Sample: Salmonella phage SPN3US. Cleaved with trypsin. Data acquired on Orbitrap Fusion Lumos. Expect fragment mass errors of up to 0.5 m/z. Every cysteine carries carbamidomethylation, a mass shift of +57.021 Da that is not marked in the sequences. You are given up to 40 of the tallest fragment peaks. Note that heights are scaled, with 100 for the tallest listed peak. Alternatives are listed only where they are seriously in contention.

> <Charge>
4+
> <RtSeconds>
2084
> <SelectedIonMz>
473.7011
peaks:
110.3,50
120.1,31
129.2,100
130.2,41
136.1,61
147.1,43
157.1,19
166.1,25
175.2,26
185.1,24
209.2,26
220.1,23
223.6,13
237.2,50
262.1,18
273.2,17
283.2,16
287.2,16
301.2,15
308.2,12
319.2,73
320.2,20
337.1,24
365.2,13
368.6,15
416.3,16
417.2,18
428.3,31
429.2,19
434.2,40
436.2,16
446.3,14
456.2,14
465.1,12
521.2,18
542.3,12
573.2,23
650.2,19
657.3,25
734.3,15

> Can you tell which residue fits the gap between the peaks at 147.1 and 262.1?
They sit 115.0 apart, and that matches aspartate (D) (residue mass 115.0).

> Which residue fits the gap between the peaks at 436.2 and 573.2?
The gap is 137.0, which matches histidine (H), residue mass 137.1.

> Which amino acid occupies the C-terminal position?
Lysine [K].

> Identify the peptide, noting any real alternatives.
VHAQHYFSDDNGSDGDK
Certainty: near certain
Runners-up: n/a

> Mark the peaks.
110.3 immonium H
120.1 immonium F
129.2 y1-H2O
136.1 immonium Y
147.1 y1
209.2 a2
237.2 b2
262.1 y2
287.2 b5^2
301.2 y3-H2O
308.2 b3
319.2 y3
434.2 y4
436.2 b4
521.2 y5
573.2 b5

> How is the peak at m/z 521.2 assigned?
That peak, m/z 521.2, is y5: the last 5 residues (SDGDK), charge 1+.

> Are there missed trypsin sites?
It has none.